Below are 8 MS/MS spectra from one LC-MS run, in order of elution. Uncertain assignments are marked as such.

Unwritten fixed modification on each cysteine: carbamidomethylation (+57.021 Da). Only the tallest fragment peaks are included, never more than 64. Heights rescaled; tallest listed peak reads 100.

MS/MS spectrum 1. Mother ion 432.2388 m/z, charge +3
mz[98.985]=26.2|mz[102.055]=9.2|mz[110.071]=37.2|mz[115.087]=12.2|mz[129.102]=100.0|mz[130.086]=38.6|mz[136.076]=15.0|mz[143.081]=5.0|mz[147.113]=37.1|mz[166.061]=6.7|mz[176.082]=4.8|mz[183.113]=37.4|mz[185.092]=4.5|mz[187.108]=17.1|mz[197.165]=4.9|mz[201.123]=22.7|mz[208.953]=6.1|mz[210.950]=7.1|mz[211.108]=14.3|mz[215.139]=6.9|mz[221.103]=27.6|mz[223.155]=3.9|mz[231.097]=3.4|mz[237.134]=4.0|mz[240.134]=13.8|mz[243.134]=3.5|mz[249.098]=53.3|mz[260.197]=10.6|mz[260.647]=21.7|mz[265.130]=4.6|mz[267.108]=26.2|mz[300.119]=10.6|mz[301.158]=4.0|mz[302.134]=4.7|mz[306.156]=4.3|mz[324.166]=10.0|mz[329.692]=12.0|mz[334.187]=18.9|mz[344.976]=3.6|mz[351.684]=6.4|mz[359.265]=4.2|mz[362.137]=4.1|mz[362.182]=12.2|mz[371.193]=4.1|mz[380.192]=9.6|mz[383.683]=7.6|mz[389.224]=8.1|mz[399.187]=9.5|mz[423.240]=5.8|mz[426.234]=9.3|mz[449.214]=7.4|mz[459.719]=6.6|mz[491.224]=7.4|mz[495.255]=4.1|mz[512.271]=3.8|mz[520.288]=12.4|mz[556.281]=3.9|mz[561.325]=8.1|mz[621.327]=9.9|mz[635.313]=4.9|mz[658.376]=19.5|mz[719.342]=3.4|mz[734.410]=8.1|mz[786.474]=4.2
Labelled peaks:
102.055 → a1
110.071 → immonium H
129.102 → y1-H2O
130.086 → y1-NH3
147.113 → y1
249.098 → b2-H2O
260.197 → y2
267.108 → b2
300.119 → PSD internal
302.134 → SDV internal
329.692 → y6(2+)
359.265 → y3
362.182 → b3-H2O
380.192 → b3
389.224 → y10(3+)
399.187 → PSDV internal
426.234 → prec-H2O(3+)
459.719 → b8-H2O(2+)
491.224 → b4-H2O
512.271 → PSDVL internal
561.325 → y5
658.376 → y6
786.474 → y7
Assignment: EHIEKPSDVLK, probability 0.99
Monoisotopic mass: 1293.6929 Da; Explained intensity: 53%; Backbone bonds with an ion: 9 of 10

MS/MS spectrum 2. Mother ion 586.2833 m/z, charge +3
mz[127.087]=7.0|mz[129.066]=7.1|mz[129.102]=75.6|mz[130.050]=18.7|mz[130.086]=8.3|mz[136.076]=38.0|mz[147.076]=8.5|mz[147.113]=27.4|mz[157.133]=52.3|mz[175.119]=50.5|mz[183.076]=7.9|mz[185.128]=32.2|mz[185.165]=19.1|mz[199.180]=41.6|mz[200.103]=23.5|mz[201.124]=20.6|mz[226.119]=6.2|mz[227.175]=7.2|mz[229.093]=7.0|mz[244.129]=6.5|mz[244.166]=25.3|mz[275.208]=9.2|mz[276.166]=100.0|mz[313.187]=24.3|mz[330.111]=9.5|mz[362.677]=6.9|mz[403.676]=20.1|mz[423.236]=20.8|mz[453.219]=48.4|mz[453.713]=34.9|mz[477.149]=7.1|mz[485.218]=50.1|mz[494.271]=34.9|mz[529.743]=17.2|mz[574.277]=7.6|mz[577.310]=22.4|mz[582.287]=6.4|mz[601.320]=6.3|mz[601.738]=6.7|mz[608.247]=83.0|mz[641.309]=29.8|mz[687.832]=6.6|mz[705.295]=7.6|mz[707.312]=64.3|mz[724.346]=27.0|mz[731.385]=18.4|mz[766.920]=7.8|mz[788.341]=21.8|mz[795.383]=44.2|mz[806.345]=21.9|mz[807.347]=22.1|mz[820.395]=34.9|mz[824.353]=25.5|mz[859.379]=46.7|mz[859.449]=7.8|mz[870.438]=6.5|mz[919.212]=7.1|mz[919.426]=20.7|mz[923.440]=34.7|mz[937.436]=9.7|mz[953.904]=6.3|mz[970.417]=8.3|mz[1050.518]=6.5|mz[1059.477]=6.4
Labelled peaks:
175.119 → y1
276.166 → y2
403.676 → b7-H2O(2+)
608.247 → y5
705.295 → b6-H2O
707.312 → y6
806.345 → b7-H2O
807.347 → b7-H2O 13C
820.395 → y7
824.353 → b7
919.426 → b8-H2O
937.436 → b8
1050.518 → b9
Assignment: EQEHQATIIVGCDTR, probability 0.90
Monoisotopic mass: 1755.8210 Da; Explained intensity: 31%; Backbone bonds with an ion: 6 of 14

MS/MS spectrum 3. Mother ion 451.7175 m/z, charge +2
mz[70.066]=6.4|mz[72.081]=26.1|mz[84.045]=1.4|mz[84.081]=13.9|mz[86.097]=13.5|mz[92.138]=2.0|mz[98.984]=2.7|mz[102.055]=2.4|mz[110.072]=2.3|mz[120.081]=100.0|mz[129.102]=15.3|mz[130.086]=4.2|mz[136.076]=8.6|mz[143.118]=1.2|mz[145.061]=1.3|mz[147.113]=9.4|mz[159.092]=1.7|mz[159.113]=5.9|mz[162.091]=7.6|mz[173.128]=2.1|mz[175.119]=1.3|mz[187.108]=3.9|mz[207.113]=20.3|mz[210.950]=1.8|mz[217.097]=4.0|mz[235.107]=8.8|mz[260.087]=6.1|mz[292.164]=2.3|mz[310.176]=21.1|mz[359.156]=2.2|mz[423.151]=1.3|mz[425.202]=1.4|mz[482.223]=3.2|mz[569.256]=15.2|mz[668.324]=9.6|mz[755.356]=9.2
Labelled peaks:
84.081 → immonium K-NH3
129.102 → y1-H2O
130.086 → y1-NH3
136.076 → immonium Y
147.113 → y1
292.164 → b2
310.176 → y2
425.202 → y3
Assignment: KYADDYK, probability 0.90
Monoisotopic mass: 901.4181 Da; Explained intensity: 22%; Backbone bonds with an ion: 4 of 6

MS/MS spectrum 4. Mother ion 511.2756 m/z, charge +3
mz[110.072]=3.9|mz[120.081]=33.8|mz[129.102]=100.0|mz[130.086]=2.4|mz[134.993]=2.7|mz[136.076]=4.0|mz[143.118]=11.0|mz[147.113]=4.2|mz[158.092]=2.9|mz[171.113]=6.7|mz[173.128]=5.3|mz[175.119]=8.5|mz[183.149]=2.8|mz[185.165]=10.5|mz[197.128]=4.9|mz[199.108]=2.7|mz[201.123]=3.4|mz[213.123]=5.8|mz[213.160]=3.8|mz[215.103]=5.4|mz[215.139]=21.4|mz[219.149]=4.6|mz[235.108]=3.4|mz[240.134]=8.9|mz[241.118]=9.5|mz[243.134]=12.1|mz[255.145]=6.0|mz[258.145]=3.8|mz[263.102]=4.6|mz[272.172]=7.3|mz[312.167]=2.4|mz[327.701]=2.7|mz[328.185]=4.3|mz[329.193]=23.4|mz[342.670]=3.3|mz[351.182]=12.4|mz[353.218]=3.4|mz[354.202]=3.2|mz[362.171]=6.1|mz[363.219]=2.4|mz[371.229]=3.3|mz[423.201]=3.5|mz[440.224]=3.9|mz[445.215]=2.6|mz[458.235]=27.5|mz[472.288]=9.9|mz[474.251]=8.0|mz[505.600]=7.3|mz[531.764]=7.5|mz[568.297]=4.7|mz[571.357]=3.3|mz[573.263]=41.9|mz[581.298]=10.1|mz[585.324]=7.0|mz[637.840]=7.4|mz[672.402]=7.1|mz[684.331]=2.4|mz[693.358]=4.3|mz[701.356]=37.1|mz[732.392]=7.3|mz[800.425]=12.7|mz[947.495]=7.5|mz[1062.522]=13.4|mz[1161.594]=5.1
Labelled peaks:
120.081 → immonium F
158.092 → y1-NH3
175.119 → y1
185.165 → IV-CO internal
213.160 → IV internal
215.103 → VD internal
215.139 → EI-CO internal
235.108 → DF-CO internal
240.134 → b2-H2O
241.118 → b2-NH3
243.134 → EI internal
255.145 → y2-NH3
258.145 → b2
263.102 → DF internal
272.172 → y2
312.167 → y3-NH3
328.185 → IVD internal
329.193 → y3
342.670 → y6-NH3(2+)
351.182 → y6(2+)
353.218 → b3-H2O
354.202 → b3-NH3
362.171 → VDF internal
371.229 → b3
440.224 → y4-H2O
458.235 → y4
474.251 → y8(2+)
505.600 → prec-NH3(3+)
531.764 → y9(2+)
568.297 → b5-NH3
573.263 → y5
581.298 → y10(2+)
585.324 → b5
637.840 → y11(2+)
684.331 → y6-NH3
693.358 → y12-H2O(2+)
701.356 → y6
732.392 → b6
800.425 → y7
947.495 → y8
1062.522 → y9
1161.594 → y10
Assignment: KEIVDFVKDEGPR, probability 0.99
Monoisotopic mass: 1530.8042 Da; Explained intensity: 68%; Backbone bonds with an ion: 11 of 12

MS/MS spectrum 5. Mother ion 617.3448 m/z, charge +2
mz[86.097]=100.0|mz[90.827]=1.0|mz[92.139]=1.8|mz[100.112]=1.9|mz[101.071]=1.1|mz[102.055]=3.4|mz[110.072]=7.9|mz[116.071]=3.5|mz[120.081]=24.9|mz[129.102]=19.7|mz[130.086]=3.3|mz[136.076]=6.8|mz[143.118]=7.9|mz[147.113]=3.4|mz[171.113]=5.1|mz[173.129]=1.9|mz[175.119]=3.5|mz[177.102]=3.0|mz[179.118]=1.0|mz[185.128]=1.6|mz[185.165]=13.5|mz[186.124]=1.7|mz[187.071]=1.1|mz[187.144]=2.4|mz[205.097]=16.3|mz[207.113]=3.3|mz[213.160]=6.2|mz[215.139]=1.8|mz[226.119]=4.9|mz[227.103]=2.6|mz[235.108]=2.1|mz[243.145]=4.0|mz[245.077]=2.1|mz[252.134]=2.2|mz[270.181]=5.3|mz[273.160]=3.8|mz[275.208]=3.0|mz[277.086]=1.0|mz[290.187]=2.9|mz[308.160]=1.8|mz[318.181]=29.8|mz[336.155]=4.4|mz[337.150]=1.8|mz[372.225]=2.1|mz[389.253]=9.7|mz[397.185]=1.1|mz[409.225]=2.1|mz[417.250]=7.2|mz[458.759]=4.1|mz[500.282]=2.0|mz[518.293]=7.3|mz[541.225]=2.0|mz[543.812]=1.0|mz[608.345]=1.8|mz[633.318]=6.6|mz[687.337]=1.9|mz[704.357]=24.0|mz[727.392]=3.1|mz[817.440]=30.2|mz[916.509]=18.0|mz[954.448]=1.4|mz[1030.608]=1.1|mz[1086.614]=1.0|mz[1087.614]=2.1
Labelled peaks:
86.097 → immonium L/I
102.055 → immonium E
120.081 → immonium F
129.102 → y1-H2O
130.086 → y1-NH3
143.118 → GI-CO internal
147.113 → y1
171.113 → GI internal
177.102 → a2
185.128 → IA internal
185.165 → IV-CO internal
187.071 → AD internal
205.097 → b2
213.160 → IV internal
243.145 → NK internal
245.077 → DE internal
270.181 → GIV internal
275.208 → y2
290.187 → a3
308.160 → y5-H2O(2+)
318.181 → b3
372.225 → y3-NH3
389.253 → y3
409.225 → y7(2+)
417.250 → b4
458.759 → y8(2+)
500.282 → y4-H2O
518.293 → y4
543.812 → y10(2+)
608.345 → prec-H2O(2+)
633.318 → y5
687.337 → y6-NH3
704.357 → y6
817.440 → y7
916.509 → y8
1086.614 → y10
Assignment: FGIVIADENKK, probability 0.99
Monoisotopic mass: 1232.6765 Da; Explained intensity: 84%; Backbone bonds with an ion: 10 of 10

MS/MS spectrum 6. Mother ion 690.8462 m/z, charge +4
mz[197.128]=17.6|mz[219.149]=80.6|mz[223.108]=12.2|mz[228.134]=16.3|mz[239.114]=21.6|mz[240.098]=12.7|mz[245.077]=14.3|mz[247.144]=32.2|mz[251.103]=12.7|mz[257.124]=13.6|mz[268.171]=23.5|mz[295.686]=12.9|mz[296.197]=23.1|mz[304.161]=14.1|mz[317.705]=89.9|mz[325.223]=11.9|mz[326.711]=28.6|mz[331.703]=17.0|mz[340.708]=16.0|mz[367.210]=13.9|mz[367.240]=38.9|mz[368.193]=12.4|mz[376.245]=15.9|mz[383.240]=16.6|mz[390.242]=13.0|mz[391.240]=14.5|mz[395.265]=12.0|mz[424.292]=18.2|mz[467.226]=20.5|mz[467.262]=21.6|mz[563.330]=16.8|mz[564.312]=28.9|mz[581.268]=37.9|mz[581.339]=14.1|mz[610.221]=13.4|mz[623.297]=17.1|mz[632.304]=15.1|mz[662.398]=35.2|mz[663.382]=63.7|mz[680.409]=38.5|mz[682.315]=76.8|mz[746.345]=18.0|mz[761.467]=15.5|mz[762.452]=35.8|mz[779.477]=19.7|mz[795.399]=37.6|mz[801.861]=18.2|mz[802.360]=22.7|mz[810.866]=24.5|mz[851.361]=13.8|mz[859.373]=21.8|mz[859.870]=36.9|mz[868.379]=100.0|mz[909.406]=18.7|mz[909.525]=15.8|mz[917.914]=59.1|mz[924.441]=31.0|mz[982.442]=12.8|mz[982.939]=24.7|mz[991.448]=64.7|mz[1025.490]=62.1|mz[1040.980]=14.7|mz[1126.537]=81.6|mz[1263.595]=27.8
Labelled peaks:
197.128 → PV internal
219.149 → VF-CO internal
239.114 → b2-H2O
240.098 → b2-NH3
245.077 → DE internal
247.144 → VF internal
257.124 → b2
296.197 → PVV internal
304.161 → y2
325.223 → KPV internal
331.703 → b6-H2O(2+)
340.708 → b6(2+)
367.210 → b3-H2O
368.193 → b3-NH3
390.242 → b7(2+)
395.265 → PVVV internal
424.292 → KPVV internal
467.226 → y3
563.330 → b5-H2O
564.312 → b5-NH3
581.268 → y4
581.339 → b5
623.297 → y10-H2O(2+)
632.304 → y10(2+)
662.398 → b6-H2O
663.382 → b6-NH3
680.409 → b6
682.315 → y5
746.345 → y12(2+)
761.467 → b7-H2O
762.452 → b7-NH3
779.477 → b7
795.399 → y6
801.861 → y13-H2O(2+)
802.360 → y13-NH3(2+)
810.866 → y13(2+)
859.373 → y14-H2O(2+)
859.870 → y14-NH3(2+)
868.379 → y14(2+)
909.406 → y15-NH3(2+)
909.525 → b8-NH3
917.914 → y15(2+)
924.441 → y7
982.442 → y16-H2O(2+)
982.939 → y16-NH3(2+)
991.448 → y16(2+)
1025.490 → y8
1040.980 → y17(2+)
1126.537 → y9
1263.595 → y10
Assignment: QQKPVVVFVDENNHTTEITNYER, probability 0.99
Monoisotopic mass: 2759.3515 Da; Explained intensity: 82%; Backbone bonds with an ion: 17 of 22

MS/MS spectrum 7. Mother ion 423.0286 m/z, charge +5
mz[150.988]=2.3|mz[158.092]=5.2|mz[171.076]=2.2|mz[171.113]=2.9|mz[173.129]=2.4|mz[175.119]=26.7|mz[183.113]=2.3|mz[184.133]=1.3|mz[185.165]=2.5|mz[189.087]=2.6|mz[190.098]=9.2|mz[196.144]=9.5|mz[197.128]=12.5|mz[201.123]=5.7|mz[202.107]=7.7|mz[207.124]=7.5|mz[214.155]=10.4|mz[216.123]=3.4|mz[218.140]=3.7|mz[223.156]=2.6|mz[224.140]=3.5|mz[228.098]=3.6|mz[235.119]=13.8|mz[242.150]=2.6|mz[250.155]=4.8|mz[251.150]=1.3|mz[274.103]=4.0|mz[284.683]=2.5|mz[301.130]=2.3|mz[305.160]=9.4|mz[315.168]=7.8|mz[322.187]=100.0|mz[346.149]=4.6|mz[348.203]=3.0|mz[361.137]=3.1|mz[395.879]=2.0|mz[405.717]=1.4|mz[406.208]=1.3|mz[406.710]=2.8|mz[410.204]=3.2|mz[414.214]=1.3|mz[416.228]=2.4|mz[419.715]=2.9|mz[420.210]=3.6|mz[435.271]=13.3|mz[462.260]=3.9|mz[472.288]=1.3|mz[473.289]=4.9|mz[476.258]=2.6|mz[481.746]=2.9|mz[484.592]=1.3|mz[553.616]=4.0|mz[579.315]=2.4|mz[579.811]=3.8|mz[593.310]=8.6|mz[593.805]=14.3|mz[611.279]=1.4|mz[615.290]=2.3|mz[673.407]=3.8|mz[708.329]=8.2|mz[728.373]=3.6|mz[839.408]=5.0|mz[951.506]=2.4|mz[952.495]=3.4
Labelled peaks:
158.092 → y1-NH3
171.076 → ST-H2O internal
173.129 → IS-CO internal
175.119 → y1
183.113 → IS-H2O internal
189.087 → ST internal
201.123 → IS internal
207.124 → PH-CO internal
214.155 → a2
218.140 → y3(2+)
223.156 → HI-CO internal
224.140 → b2-H2O
235.119 → PH internal
242.150 → b2
251.150 → HI internal
274.103 → TGD internal
301.130 → YH internal
305.160 → y2-NH3
315.168 → ADK internal
322.187 → y2
348.203 → HIP internal
361.137 → STGD internal
410.204 → b4-H2O
414.214 → YHI internal
419.715 → b7-H2O(2+)
420.210 → b7-NH3(2+)
435.271 → y3
476.258 → b8-H2O(2+)
593.310 → b10-H2O(2+)
593.805 → b10-NH3(2+)
839.408 → b7-NH3
951.506 → b8-H2O
952.495 → b8-NH3
Assignment: QIADKYHIPHISTGDIFR, probability 0.60

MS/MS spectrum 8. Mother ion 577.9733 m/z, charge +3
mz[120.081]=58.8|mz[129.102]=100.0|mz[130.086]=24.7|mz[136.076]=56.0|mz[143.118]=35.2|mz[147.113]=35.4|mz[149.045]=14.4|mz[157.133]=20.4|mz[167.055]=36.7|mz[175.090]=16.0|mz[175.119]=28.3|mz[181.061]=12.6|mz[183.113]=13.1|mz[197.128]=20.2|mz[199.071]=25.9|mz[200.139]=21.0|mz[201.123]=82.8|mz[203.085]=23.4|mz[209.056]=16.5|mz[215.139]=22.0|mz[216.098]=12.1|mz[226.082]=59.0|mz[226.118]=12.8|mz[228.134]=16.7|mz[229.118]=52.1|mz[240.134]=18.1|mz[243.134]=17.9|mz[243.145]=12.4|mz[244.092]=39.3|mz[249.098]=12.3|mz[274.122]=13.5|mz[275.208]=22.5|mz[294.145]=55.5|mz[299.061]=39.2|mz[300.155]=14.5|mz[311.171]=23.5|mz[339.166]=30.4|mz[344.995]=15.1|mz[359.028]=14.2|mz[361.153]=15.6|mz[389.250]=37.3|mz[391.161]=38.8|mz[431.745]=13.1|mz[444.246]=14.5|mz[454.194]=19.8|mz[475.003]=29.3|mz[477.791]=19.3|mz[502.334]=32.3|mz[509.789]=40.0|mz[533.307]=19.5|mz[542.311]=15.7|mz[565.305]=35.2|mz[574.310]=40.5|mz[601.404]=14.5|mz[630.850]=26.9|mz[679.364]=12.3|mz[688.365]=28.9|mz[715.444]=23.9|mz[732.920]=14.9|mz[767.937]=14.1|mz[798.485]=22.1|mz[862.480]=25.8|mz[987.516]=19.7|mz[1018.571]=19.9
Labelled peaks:
129.102 → y1-H2O
130.086 → y1-NH3
147.113 → y1
216.098 → a2
226.082 → b2-H2O
244.092 → b2
275.208 → y2
300.155 → IEG internal
339.166 → b3-H2O
361.153 → VM[+15.9949]N internal
389.250 → y3
431.745 → y7(2+)
454.194 → b4-H2O
477.791 → y9-CH4SO(2+)
502.334 → y4
509.789 → y9(2+)
542.311 → y10-CH4SO(2+)
565.305 → y10-H2O(2+)
574.310 → y10(2+)
601.404 → y5
630.850 → y11(2+)
679.364 → y12-H2O(2+)
688.365 → y12(2+)
715.444 → y6
798.485 → y7-CH4SO
862.480 → y7
1018.571 → y9
Assignment: ENLDIEGVM[+15.9949]NVLNKK, probability 0.99
Monoisotopic mass: 1730.8873 Da; Explained intensity: 45%; Backbone bonds with an ion: 12 of 14

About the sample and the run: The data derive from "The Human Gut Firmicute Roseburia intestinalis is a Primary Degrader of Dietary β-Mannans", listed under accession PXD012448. The sample was taken from Roseburia intestinalis L1-82. Sample conditions: strain: L1-82; genome: PRJNA30005; medium: YCFA with 0.5% acetylated galactoglucomannan; time: mid-exponential phase. Digestion was done with trypsin. Mass spectrometer Q Exactive, fragmentation HCD.